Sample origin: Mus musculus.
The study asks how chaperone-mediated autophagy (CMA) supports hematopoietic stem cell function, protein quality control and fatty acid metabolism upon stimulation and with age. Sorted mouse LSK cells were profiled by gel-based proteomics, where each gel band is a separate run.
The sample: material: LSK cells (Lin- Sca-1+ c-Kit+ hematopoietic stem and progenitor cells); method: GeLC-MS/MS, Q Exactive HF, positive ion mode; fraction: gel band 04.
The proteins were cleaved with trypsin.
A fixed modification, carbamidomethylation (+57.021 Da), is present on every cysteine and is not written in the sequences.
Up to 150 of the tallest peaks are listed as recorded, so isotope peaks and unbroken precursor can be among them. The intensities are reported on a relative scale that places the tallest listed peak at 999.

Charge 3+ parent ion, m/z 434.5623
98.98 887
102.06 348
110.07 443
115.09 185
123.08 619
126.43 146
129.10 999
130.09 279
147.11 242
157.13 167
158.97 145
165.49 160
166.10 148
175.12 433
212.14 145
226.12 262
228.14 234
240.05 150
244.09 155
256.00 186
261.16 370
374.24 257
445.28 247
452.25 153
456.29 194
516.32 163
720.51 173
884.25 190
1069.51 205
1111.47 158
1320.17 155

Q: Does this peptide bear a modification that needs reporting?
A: Negative.

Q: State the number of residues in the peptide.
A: It contains 12 residues.

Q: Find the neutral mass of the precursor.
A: 1300.665 Da, obtained as 3 × (m/z − 1.00728).

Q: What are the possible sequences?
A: {"NEKLEGDAALNK": "high"}

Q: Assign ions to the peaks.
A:
147.11 → y(1)
261.16 → y(2)
374.24 → y(3)
445.28 → y(4)
516.32 → y(5)
244.09 → b(2)
129.10 → y(1)-H2O
130.09 → y(1)-NH3
102.06 → imm. E

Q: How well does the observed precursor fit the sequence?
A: theoretical_mz=434.5614; error=+2.1 ppm.

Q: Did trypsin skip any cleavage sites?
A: It contains 1, located after K3.